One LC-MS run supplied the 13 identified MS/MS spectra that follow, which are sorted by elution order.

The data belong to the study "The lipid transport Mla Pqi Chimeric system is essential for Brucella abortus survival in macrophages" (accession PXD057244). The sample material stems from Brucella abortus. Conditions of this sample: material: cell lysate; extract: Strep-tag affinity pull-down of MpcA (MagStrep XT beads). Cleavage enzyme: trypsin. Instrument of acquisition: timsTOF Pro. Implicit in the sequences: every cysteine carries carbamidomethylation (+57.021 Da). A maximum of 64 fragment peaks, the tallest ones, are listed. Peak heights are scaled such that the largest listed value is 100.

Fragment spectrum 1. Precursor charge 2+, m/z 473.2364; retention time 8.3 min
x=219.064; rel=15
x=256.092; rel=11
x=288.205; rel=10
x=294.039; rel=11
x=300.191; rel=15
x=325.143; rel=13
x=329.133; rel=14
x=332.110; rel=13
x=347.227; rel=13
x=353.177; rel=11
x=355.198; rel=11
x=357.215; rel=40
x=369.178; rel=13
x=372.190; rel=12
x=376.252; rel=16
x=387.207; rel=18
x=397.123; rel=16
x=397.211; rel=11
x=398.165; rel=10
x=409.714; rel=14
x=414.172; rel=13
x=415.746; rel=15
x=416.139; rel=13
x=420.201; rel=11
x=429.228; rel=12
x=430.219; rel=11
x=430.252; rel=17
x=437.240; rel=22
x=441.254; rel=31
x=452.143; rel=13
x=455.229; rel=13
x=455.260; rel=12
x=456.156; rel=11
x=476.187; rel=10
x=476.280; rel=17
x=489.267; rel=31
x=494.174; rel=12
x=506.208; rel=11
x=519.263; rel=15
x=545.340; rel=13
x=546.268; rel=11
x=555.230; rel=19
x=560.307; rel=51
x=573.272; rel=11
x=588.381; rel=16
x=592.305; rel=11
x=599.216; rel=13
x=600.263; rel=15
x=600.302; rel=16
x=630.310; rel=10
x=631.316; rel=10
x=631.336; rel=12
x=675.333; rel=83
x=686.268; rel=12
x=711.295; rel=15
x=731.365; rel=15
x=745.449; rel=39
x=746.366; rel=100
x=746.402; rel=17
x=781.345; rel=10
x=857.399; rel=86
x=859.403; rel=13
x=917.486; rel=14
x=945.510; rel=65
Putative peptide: AQADADNLK, secure
Explained peaks:
357.215	y3-NH3
416.139	DADN internal
489.267	y4
560.307	y5
675.333	y6
686.268	b7
746.366	y7
781.345	b8-H2O
857.399	y8-NH3

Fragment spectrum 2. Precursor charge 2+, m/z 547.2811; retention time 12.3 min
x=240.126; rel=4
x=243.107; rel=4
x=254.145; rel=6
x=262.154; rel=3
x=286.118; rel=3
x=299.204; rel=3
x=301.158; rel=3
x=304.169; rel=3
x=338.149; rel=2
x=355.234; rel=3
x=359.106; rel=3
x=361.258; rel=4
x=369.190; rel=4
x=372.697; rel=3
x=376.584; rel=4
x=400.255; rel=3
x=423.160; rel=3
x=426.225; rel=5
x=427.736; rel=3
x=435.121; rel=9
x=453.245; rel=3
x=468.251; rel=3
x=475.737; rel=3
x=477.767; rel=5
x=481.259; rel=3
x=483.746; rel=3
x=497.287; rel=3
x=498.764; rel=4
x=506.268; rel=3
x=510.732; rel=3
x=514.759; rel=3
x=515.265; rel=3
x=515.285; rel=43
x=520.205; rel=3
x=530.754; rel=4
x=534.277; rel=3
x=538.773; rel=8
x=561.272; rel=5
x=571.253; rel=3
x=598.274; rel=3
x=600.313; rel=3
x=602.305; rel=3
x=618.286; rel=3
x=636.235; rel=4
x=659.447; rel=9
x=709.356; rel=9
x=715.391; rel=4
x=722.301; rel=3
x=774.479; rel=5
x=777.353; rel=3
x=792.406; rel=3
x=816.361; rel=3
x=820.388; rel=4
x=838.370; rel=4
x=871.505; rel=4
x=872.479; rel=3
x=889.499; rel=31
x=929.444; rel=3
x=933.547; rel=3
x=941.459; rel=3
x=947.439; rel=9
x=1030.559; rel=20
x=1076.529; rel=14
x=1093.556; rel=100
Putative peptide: GM(+15.99)DDIKGTIK, probable
Explained peaks:
400.255	y4-H2O
435.121	b4
515.285	precursor-CH4SO^2
538.773	precursor-NH3^2
659.447	y6
774.479	y7
816.361	b8-H2O
871.505	y8-H2O
872.479	y8-NH3
889.499	y8
929.444	b9-H2O
947.439	b9
1093.556	precursor

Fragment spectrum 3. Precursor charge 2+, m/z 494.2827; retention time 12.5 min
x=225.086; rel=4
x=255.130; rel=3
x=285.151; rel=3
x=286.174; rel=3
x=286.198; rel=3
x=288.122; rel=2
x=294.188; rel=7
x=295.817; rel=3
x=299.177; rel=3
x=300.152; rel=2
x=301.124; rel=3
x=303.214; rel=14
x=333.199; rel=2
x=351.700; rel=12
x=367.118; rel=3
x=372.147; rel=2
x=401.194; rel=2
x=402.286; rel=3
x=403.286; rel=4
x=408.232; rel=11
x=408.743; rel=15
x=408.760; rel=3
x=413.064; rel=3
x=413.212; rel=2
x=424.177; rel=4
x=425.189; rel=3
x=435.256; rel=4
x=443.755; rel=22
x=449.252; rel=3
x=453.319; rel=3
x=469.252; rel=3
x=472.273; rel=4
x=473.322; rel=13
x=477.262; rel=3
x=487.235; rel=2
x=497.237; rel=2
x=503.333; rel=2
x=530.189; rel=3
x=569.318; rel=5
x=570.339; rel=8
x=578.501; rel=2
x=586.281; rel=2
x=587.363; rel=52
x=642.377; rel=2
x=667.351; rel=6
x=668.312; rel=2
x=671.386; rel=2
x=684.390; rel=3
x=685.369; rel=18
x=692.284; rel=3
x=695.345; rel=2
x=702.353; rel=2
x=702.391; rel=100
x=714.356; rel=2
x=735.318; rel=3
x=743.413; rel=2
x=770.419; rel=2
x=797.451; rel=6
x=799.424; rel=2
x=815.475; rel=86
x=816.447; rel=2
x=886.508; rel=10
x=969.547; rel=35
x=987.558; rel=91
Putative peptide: TALDNAVKR, secure
Explained peaks:
286.174	b3
294.188	y5^2
303.214	y2
351.700	y6^2
402.286	y3
443.755	y8^2
473.322	y4
497.237	b5-H2O
570.339	y5-NH3
586.281	b6
587.363	y5
667.351	b7-H2O
668.312	b7-NH3
684.390	y6-H2O
685.369	y6-NH3
702.391	y6
797.451	y7-H2O
815.475	y7
886.508	y8
987.558	precursor

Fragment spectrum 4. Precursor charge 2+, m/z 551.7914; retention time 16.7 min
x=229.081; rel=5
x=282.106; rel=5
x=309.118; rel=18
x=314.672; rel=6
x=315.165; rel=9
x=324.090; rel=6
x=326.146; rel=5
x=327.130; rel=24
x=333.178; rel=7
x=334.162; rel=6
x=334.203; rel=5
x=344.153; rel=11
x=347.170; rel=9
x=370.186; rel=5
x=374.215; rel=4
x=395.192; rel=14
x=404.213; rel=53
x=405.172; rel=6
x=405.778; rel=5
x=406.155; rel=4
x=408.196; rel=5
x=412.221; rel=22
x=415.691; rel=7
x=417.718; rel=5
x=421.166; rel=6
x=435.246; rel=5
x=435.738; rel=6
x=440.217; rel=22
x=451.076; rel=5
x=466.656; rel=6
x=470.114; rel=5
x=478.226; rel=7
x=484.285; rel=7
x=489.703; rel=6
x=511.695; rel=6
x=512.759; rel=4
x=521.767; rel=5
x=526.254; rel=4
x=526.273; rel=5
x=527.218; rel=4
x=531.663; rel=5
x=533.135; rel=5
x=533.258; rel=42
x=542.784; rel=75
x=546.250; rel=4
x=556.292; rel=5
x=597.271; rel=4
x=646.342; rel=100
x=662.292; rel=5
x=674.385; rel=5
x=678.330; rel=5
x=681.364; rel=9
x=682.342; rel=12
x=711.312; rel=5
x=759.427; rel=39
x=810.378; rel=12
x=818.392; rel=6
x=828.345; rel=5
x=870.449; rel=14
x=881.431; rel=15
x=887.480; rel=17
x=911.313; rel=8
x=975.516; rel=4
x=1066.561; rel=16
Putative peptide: QSQILEAEGK, secure
Explained peaks:
314.672	y6-H2O^2
315.165	y3-H2O
326.146	b3-H2O
327.130	b3-NH3
333.178	y3
344.153	b3
404.213	y4
435.246	y8-H2O^2
435.738	y8-NH3^2
440.217	b4-NH3
533.258	y5
542.784	precursor-H2O^2
646.342	y6
681.364	b6-H2O
682.342	b6-NH3
759.427	y7
870.449	y8-NH3
881.431	b8-H2O
887.480	y8

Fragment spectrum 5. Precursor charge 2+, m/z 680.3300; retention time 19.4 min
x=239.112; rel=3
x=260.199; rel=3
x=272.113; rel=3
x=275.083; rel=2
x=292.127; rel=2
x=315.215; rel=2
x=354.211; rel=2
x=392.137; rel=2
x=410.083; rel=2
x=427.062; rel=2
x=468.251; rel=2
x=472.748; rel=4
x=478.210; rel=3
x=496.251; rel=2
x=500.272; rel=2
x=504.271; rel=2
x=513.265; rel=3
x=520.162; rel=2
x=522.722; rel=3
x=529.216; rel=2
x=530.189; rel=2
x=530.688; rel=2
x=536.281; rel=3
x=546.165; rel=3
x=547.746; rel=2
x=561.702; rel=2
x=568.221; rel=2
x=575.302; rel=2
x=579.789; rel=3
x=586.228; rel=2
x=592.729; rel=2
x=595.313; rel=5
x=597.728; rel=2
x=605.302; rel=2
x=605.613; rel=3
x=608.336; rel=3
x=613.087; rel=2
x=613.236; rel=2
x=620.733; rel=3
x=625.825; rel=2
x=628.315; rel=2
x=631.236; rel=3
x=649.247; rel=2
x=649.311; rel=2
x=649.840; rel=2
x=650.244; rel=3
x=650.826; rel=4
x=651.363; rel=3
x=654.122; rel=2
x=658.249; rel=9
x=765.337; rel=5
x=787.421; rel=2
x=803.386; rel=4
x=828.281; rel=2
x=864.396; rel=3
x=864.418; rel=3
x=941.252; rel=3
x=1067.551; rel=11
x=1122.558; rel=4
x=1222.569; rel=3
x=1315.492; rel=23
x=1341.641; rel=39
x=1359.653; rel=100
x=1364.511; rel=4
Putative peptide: HTSGIVCTPMTR, probable
Explained peaks:
239.112	b2
468.251	a5
496.251	b5
595.313	b6
605.302	y5
765.337	y6
864.396	y7
1222.569	y11

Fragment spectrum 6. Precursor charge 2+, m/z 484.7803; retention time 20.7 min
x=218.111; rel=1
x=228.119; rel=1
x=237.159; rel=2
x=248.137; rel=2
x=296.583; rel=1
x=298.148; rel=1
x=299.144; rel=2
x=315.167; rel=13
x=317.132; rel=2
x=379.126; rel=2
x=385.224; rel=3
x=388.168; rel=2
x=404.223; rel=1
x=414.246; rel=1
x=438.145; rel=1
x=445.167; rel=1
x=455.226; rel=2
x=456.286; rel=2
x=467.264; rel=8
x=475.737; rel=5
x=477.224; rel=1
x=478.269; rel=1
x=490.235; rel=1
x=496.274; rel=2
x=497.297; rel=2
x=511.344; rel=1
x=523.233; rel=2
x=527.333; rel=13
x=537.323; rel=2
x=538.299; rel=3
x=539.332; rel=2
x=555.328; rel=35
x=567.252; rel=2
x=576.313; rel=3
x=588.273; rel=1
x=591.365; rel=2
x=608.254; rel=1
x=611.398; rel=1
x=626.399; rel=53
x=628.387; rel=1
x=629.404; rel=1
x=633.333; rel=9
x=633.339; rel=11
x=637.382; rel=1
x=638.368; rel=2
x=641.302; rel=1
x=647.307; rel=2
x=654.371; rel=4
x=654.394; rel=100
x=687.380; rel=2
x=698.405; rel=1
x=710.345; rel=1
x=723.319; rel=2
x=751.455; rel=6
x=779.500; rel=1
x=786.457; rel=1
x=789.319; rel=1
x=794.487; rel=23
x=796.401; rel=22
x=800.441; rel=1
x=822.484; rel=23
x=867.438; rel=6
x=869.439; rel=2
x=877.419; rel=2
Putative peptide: RVEVAVPAQ, secure
Explained peaks:
218.111	y2
315.167	y3
385.224	b3
467.264	b4-NH3
527.333	a5
537.323	b5-H2O
538.299	b5-NH3
555.328	b5
626.399	a6
654.394	b6
751.455	b7
794.487	a8
822.484	b8
Probable co-eluting peptide: TAYGICGVK [z=2] - y6 633.339, b7 723.319, y7 796.401, y8 867.438

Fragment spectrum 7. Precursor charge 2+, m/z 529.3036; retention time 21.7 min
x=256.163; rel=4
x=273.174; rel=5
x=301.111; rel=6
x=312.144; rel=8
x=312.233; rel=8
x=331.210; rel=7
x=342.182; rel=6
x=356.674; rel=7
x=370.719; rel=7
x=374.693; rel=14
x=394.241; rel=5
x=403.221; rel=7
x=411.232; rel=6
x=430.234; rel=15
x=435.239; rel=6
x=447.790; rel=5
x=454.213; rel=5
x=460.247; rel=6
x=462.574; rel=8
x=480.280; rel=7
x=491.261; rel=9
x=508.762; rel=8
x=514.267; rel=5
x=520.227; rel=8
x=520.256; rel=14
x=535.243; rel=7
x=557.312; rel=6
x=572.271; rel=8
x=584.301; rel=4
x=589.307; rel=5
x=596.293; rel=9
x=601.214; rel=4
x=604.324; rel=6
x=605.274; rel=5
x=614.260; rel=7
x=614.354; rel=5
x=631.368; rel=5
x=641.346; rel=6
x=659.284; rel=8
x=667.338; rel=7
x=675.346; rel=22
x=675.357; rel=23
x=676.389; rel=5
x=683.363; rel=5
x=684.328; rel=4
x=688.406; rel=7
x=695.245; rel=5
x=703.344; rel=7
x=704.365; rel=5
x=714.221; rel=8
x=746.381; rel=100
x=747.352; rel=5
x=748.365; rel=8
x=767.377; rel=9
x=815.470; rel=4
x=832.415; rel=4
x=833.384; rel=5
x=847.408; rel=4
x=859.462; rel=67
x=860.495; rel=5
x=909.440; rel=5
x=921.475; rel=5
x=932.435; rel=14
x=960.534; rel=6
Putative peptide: VVIAGQDVTR, probable
Explained peaks:
312.233	b3
430.234	y8^2
675.346	y6
683.363	b7
746.381	y7
859.462	y8

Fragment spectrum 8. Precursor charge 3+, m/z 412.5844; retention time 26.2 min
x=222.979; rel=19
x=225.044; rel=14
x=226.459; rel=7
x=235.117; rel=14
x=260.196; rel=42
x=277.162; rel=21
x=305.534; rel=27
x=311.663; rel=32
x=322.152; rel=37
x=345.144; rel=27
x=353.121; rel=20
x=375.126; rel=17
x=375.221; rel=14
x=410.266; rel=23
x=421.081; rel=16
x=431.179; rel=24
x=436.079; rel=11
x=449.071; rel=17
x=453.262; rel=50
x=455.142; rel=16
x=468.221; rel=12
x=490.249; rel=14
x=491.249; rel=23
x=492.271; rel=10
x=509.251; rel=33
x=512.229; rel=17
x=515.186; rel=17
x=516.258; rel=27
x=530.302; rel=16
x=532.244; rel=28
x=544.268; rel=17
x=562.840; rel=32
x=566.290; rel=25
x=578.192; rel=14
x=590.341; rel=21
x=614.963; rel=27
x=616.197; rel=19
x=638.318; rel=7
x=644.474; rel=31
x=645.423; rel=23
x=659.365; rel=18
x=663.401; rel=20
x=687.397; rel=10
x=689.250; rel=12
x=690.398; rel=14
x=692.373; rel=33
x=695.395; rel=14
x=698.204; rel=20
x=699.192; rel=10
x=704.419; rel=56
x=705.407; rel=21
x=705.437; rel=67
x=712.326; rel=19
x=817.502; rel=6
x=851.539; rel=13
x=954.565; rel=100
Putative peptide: IAPHLPYLRR, probable
Explained peaks:
453.262	b8^2
590.341	y4-NH3
687.397	y5-NH3
704.419	y5
817.502	y6
954.565	y7

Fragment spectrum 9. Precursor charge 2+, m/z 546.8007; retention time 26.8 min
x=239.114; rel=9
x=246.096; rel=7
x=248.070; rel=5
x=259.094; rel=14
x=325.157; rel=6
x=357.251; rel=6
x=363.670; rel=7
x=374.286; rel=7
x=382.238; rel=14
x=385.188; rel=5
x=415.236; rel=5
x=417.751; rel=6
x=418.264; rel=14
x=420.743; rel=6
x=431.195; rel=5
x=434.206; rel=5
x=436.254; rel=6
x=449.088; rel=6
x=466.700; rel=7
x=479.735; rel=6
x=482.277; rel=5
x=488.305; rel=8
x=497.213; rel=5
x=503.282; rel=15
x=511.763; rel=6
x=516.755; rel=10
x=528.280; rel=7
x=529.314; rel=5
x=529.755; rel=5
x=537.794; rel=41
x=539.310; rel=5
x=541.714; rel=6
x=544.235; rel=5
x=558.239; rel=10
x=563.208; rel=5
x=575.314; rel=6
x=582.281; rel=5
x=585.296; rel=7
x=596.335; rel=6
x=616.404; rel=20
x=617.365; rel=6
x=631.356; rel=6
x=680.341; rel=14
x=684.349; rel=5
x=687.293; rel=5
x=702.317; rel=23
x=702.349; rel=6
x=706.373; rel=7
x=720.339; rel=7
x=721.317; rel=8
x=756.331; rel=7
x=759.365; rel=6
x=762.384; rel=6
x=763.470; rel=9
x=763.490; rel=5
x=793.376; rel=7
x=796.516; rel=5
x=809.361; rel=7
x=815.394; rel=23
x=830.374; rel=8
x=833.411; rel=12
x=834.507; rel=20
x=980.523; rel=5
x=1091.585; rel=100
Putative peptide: EEAFKDIIK, secure
Explained peaks:
259.094	b2
382.238	y6^2
417.751	y7^2
482.277	y8^2
488.305	y4
537.794	precursor-H2O^2
616.404	y5
702.317	b6-H2O
763.470	y6
815.394	b7-H2O
833.411	b7
834.507	y7

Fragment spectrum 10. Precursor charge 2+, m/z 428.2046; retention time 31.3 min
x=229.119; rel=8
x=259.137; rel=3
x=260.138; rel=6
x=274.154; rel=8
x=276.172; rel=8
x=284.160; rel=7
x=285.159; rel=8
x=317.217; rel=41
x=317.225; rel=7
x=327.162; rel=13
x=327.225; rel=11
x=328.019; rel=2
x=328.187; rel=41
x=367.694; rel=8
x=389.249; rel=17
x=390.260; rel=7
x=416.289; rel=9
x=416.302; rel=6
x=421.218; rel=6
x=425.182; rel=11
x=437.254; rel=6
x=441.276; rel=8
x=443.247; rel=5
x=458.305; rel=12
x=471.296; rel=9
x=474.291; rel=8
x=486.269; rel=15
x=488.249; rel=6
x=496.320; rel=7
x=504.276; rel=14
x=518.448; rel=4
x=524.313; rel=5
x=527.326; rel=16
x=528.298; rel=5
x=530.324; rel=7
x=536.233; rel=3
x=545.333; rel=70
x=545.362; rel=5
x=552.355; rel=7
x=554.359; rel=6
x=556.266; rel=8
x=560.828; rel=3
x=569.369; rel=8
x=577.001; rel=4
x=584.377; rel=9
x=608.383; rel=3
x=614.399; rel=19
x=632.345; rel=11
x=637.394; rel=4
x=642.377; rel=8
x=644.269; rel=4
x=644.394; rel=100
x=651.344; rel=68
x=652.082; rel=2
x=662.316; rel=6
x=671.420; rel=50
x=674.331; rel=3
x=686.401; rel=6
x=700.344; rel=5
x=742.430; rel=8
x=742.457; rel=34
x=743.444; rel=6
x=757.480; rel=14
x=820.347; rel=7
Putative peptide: GM(+15.99)FDLTR, probable
Explained peaks:
259.137	y2-NH3
276.172	y2
389.249	y3
486.269	y4-H2O
504.276	y4
651.344	y5
Probable co-eluting peptide: LAGGVAVIR [z=2] - y4 458.305, y6 614.399, y7 671.420, y8 742.457

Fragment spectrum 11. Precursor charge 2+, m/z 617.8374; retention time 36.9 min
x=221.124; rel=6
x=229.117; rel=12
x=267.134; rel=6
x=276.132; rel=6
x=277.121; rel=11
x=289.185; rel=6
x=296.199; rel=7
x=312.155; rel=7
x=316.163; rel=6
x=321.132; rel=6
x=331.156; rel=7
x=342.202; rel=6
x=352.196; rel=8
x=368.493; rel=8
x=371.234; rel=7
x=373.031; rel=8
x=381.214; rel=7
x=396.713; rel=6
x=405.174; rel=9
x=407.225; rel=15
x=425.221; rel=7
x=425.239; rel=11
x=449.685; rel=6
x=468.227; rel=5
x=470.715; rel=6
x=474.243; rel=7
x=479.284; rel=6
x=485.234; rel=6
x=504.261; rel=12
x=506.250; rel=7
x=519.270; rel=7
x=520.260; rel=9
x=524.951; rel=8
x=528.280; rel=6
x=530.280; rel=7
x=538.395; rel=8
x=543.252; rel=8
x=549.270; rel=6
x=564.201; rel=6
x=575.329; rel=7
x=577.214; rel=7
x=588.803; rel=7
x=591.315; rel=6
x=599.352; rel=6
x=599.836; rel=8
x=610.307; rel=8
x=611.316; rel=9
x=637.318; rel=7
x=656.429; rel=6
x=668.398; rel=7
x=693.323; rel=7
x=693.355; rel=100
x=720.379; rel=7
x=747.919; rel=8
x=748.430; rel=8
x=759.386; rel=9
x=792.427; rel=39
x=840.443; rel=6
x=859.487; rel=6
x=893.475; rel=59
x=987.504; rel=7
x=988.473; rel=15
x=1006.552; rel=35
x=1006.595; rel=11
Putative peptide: EVLTVFQEAAK, secure
Explained peaks:
229.117	b2
276.132	FQ internal
289.185	y3
342.202	b3
396.713	y7^2
405.174	FQE internal
425.239	b4-H2O
528.280	y5-H2O
693.355	y6
792.427	y7
893.475	y8
1006.552	y9

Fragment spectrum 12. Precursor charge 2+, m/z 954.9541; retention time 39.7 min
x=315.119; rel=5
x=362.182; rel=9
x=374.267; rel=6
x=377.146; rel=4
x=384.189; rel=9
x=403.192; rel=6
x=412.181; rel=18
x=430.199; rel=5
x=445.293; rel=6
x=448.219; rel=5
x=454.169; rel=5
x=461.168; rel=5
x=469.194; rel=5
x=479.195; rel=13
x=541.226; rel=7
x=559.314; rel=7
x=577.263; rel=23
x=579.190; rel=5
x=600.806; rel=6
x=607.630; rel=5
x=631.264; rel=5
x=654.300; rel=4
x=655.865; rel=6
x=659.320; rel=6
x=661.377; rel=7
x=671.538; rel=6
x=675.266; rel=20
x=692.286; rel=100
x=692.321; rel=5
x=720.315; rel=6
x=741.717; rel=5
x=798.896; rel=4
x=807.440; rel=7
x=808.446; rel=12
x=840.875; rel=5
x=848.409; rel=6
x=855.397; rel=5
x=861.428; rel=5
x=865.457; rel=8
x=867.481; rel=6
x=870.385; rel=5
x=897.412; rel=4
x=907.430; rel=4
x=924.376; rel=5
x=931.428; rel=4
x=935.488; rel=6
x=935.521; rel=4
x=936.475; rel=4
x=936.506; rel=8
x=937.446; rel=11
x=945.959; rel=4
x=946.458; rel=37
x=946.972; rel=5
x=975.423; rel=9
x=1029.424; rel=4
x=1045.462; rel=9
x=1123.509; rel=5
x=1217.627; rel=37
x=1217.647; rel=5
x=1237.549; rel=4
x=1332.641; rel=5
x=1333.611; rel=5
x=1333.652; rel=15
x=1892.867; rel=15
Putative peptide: VDTNFDPANAGFTDAVVR, probable
Explained peaks:
377.146	NFD internal
412.181	b4-H2O
430.199	b4
559.314	y5
577.263	b5
600.806	y12-NH3^2
675.266	b6-NH3
692.286	b6
807.440	y7
935.488	y9
945.959	precursor-H2O^2
946.458	precursor-NH3^2
1045.462	b10
1217.627	y12
1332.641	y13

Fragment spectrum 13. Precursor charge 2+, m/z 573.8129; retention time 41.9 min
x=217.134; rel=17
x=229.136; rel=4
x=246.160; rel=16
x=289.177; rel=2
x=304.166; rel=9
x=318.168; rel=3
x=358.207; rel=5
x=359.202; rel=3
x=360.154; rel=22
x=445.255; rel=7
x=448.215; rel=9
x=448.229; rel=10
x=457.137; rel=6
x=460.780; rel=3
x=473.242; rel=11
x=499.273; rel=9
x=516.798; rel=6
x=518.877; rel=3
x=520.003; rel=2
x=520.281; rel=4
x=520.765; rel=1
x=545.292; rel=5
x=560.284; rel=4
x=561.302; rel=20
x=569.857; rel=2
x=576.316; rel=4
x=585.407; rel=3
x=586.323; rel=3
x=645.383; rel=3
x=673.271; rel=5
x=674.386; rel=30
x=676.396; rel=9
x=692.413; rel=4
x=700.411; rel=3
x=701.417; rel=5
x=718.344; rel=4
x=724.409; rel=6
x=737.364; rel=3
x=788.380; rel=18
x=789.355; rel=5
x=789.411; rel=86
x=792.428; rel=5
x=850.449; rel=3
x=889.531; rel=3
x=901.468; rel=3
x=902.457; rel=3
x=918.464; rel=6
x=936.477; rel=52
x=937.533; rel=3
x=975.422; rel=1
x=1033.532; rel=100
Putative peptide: IPFDLISDAR, secure
Explained peaks:
246.160	y2
358.207	b3
360.154	PFD internal
448.215	y4
473.242	b4
561.302	y5
586.323	b5
674.386	y6
789.411	y7
901.468	b8
918.464	y8-H2O
936.477	y8
1033.532	y9